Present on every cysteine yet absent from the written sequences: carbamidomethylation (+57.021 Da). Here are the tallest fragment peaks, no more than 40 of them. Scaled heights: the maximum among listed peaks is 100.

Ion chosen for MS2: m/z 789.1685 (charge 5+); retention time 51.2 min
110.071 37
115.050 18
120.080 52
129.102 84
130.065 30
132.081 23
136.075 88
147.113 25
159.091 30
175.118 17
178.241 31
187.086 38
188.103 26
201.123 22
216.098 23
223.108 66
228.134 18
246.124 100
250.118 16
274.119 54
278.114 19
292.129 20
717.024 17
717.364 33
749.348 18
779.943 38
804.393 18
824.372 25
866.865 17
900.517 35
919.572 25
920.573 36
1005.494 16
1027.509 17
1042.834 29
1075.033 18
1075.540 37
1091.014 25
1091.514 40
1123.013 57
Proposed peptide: SWSYNYQQVLNWKPVFGLHDFDFM(+15.99)VGHEYYR
Conf.: 60%
Close rivals: none of these (40%)
Matched peaks: 175.118 is y1; 824.372 is y6; 1123.013 is y18^2; 274.119 is b2; 749.348 is y5-H2O; 1091.014 is y18-CH4SO^2; 246.124 is a2; 110.071 is H immonium; 120.080 is F immonium; 136.075 is Y immonium; 159.091 is W immonium; 1091.514 is y18-CH4SO^2 iso1

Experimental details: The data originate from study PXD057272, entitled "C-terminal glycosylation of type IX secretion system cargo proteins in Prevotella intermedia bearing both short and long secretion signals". Sample source (organism): Prevotella intermedia ATCC 25611 = DSM 20706. Experimental condition: strain: ATCC 25611; medium: brain-heart infusion and tryptic soy broth with hemin, vitamin K and cysteine; time: 24 h growth. enzyme=trypsin. MS/MS acquired on Orbitrap Fusion Lumos.